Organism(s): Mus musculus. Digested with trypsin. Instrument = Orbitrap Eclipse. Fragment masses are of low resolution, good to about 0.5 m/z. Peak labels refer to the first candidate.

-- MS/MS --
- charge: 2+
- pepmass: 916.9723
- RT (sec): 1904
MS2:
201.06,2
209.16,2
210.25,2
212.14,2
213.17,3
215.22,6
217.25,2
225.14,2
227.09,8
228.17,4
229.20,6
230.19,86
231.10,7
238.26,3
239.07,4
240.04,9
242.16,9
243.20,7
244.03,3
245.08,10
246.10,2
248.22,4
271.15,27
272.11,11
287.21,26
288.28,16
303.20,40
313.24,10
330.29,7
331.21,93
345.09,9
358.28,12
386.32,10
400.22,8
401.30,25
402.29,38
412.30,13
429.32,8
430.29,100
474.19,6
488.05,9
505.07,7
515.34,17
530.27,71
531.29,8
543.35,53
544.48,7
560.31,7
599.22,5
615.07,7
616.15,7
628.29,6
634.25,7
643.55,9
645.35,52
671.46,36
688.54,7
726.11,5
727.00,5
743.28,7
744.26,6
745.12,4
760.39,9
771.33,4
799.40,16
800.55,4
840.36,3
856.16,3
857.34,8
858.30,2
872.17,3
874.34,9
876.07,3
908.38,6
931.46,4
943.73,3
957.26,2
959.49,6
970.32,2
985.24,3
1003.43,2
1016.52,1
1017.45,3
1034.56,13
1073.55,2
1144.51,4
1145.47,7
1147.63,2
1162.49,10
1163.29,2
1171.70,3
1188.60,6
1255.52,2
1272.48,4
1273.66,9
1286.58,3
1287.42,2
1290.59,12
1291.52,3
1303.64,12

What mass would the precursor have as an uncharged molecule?
Mass (neutral) 1831.930 Da, computed as (m/z − 1.00728) × 2.

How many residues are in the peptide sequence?
It has 13 residues.

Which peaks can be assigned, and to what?
401.30 y3, 530.27 y4, 645.35 y5, 760.39 y6, 874.34 y7, 1034.56 y8, 1162.49 y9, 1290.59 y10, 331.21 b1, 430.29 b2, 543.35 b3, 671.46 b4, 799.40 b5, 959.49 b6, 1073.55 b7, 1188.60 b8, 1303.64 b9, 271.15 y2-NH3, 628.29 y5-NH3, 857.34 y7-NH3, 1016.52 y8-H2O, 1017.45 y8-NH3, 1144.51 y9-H2O, 1145.47 y9-NH3, 1272.48 y10-H2O, 412.30 b2-H2O, 1286.58 b9-NH3, 303.20 a1, 402.29 a2, 515.34 a3, 531.29 y4 iso1, 544.48 b3 iso1, 800.55 b5 iso1, 858.30 y7-NH3 iso1, 1163.29 y9 iso1, 1287.42 b9-NH3 iso1, 1291.52 y10 iso1

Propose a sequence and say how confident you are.
[TMT6plex]-TVIQQC[Carbamidomethyl]NDDEILR, probability 0.99

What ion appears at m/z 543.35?
The peak at m/z 543.35 comes from b3, that is, the first 3 residues (TVI), charge 1+.